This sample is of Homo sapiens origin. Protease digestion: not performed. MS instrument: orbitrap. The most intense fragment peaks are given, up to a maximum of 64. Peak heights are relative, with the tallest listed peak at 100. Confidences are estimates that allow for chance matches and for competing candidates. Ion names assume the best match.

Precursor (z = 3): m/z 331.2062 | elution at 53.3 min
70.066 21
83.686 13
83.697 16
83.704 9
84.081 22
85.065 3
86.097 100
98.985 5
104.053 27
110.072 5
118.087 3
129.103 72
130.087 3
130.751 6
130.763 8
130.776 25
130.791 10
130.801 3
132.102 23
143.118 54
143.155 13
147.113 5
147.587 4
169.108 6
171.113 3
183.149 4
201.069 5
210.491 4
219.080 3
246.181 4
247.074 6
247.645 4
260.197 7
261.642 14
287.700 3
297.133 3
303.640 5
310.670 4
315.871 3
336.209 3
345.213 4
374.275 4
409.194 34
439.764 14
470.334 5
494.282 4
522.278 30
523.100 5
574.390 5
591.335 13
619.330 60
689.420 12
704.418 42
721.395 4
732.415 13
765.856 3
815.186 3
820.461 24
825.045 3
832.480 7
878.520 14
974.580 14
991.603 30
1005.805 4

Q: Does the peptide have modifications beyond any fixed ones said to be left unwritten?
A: No reportable modification.

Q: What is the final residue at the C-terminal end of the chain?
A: Leucine or isoleucine, L/I.

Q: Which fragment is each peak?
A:
- 132.10: y1 +L
- 260.20: y2 +K
- 470.33: y4 +PI
- 147.59: b2^2 +HR
- 409.19: b3 +D
- 522.28: b4 +L
- 261.64: b4^2
- 619.33: b5 +P
- 732.42: b6 +I
- 494.28: a4
- 591.34: a5
- 704.42: a6
- 991.60: precursor
- 70.07: imm(P)
- 84.08: imm(K-17)
- 86.10: imm(L/I)
- 110.07: imm(H)

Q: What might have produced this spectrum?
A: HRDLPIKL - confident
Likely interfering peptide: GLMDTVKKV, 3+, precursor 330.86. Ions: y1 118.09, b2 171.11, y2 246.18, y3 374.28, y5 574.39, y6 689.42, y7 820.46